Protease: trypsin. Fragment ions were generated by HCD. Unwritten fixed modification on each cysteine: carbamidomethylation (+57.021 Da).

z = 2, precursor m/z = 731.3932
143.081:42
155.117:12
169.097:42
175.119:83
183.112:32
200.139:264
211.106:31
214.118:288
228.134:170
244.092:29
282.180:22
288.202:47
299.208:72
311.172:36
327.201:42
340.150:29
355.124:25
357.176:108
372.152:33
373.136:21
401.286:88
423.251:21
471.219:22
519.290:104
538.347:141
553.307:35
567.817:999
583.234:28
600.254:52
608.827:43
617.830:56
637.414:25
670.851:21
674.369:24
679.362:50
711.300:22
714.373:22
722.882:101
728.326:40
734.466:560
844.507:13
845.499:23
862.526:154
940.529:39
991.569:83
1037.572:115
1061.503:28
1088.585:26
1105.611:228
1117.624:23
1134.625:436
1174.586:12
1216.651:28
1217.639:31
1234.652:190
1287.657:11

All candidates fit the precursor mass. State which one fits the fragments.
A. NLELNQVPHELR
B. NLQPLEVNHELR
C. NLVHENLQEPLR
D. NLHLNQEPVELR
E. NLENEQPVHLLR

Answer: E
For the b and y ions, the match counts are 11 for A, 8 for B, 9 for C, 8 for D and 20 for E.

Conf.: 99%
Fragment assignments:
734.466: y6
200.139: a2
1105.611: y9
1234.652: y10
228.134: b2
862.526: y7
538.347: y4
357.176: b3
722.882: precursor-NH3²⁺
401.286: y3
991.569: y8
175.119: y1
617.830: y10²⁺
288.202: y2
608.827: y10-H2O²⁺
728.326: b6
553.307: y9²⁺
372.152: NEQ internal
211.106: b2-NH3
340.150: b3-NH3
244.092: EN internal
1061.503: b9
583.234: b5-NH3
1216.651: y10-H2O
1088.585: y9-NH3
637.414: y5
355.124: ENE-H2O internal
674.369: y11²⁺
845.499: y7-NH3
471.219: b4
711.300: b6-NH3
373.136: ENE internal
423.251: y7-NH3²⁺
1174.586: b10
1287.657: b11